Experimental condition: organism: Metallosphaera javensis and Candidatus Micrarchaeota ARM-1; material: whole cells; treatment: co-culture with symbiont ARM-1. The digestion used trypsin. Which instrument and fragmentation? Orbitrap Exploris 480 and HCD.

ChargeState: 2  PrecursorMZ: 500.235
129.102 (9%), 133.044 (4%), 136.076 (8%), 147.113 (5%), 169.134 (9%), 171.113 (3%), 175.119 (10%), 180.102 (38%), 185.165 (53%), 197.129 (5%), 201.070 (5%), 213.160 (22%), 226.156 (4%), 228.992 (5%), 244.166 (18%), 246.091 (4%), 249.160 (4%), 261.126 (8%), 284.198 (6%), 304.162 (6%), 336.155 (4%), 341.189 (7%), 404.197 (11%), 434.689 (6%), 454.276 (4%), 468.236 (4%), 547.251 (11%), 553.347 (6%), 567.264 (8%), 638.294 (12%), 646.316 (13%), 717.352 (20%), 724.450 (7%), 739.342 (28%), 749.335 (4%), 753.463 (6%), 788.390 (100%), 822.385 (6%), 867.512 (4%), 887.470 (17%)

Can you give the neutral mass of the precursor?
998.455 Da. Working: subtract the proton mass 1.00728 from the m/z, then multiply by 2.

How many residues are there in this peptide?
It has 8 residues.

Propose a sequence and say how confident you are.
  LM[Oxidation]TAYC[Carbamidomethyl]PK [confident, 99%]

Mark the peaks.
147.11 -> y1+, 244.17 -> y2+, 404.20 -> y3+, 567.26 -> y4+, 638.29 -> y5+, 739.34 -> y6+, 261.13 -> b2+, 129.10 -> y1-H2O+, 226.16 -> y2-H2O+, 822.39 -> y7-CH4SO+, 434.69 -> y7-H2O++, 197.13 -> b2-CH4SO+, 468.24 -> parent-CH4SO++, 336.16 -> TAY internal, 133.04 -> imm. C(cam), 136.08 -> imm. Y

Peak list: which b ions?
b2.

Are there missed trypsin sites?
None.